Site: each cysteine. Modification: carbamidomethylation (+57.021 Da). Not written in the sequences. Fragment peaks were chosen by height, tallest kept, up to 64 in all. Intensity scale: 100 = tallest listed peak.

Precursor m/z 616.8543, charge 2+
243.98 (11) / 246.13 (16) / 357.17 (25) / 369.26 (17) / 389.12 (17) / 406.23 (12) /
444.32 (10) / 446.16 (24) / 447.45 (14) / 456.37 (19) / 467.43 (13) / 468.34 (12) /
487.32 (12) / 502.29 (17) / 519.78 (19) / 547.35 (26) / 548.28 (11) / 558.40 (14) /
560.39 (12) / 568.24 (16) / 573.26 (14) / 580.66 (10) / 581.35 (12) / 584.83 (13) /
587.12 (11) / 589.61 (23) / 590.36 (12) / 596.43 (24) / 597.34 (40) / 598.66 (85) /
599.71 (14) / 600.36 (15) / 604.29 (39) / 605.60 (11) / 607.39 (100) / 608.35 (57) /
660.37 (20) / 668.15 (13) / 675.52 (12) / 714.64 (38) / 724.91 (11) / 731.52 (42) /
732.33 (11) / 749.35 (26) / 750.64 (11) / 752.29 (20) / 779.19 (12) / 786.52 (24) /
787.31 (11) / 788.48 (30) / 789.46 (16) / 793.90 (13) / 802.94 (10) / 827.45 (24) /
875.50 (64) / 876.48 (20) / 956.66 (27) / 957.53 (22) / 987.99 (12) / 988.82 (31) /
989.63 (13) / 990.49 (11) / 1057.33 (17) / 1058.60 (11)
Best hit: IYELVGAQLAR
Est. probability: 0.99
Next best: n/a
Formula: C56H93N15O16
Calculated mass: 1231.6925 Da
Explained intensity: 19%
Cleavages seen: 7 of 10
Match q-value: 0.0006
From protein: Heat shock protein 90 (KP509_27G012500, A0A8T2RFG8)
Organism: Ceratopteris richardii
Order taken from the database: I1-Y2, V5-G6, Q8-L9
Annotation: y2 at 246.13 | b3 at 406.23 | y4 at 487.32 | y5 at 558.40 | precursor-H2O^2 at 607.39 | b6 at 675.52 | y7 at 714.64 | y8 at 827.45 | y9 at 956.66 | b10 at 1058.60

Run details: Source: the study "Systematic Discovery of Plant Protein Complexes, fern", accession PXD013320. The sample was sourced from Ceratopteris richardii. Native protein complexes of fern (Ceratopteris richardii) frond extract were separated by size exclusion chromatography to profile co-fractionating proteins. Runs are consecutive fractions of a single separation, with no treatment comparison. The proteins were cleaved with trypsin. These spectra were measured on Orbitrap Fusion. The fragment scans are low resolution (about ±0.5 m/z).